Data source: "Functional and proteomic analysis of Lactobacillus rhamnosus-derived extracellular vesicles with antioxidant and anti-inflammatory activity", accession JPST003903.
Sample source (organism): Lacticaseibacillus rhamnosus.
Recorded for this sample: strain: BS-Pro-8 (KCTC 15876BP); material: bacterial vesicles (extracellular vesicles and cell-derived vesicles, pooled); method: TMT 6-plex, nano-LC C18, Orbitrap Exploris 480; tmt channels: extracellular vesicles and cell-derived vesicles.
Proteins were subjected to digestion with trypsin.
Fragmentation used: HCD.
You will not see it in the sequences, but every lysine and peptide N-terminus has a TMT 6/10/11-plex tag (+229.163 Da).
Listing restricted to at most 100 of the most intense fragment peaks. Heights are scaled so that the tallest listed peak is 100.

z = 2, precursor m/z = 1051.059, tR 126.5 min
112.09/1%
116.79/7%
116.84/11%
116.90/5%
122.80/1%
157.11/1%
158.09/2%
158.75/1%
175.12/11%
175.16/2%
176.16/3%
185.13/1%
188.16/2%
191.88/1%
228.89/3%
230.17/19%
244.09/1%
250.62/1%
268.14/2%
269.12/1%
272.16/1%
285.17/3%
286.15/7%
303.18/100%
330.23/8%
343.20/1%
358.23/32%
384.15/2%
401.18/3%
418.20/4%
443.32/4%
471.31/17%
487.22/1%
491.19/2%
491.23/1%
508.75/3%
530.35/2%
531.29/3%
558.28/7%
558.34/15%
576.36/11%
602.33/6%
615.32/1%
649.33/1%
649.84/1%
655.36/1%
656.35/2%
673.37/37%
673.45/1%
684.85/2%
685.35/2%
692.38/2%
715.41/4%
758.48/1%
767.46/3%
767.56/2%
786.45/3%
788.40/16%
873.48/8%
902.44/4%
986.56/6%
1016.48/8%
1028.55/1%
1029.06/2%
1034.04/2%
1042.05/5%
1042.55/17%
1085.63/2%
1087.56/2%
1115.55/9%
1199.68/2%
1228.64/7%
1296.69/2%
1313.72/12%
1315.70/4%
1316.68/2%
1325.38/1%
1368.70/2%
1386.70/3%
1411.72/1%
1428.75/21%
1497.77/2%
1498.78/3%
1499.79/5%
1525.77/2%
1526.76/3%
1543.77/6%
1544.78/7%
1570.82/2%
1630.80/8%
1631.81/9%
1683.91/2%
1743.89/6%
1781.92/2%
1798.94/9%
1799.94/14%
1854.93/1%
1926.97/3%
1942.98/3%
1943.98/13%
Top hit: QLSN(+0.98)DNNVISALAIDQR (0.99)
Mods: deamidation on N4
Elemental formula: C85[13C]4H150N25[15N]O32
Theoretical neutral mass: 2100.1014 Da
Share of listed intensity explained: 80%
Backbone bonds with an ion: 16 of 16
Neutral mass: 2100.103 Da
Peak annotations:
112.09 → R-NH3 immonium
157.11 → y1-H2O
158.09 → y1-NH3
175.12 → y1
185.13 → int AL
230.17 → intact tag
244.09 → int DQ
272.16 → int ISA
285.17 → y2-H2O
286.15 → y2-NH3
303.18 → y2
330.23 → a1
343.20 → int SALA
358.23 → b1
401.18 → y3-NH3
418.20 → y3
443.32 → a2
471.31 → b2
530.35 → a3
531.29 → y4
558.34 → b3
602.33 → y5
655.36 → b4-H2O
656.35 → b4-NH3
673.37 → b4
715.41 → y6
786.45 → y7
788.40 → b5
873.48 → y8
902.44 → b6
986.56 → y9
1016.48 → b7
1042.05 → p-H2O^2
1042.55 → p-NH3^2
1085.63 → y10
1087.56 → a8
1115.55 → b8
1199.68 → y11
1228.64 → b9
1296.69 → y12-NH3
1313.72 → y12
1368.70 → b11-H2O
1386.70 → b11
1411.72 → y13-NH3
1428.75 → y13
1499.79 → b12
1525.77 → y14-H2O
1526.76 → y14-NH3
1543.77 → y14
1544.78 → y14 isotope
1570.82 → b13
1630.80 → y15
1631.81 → y15 isotope
1683.91 → b14
1743.89 → y16
1781.92 → b15-NH3
1798.94 → b15
1799.94 → b15 isotope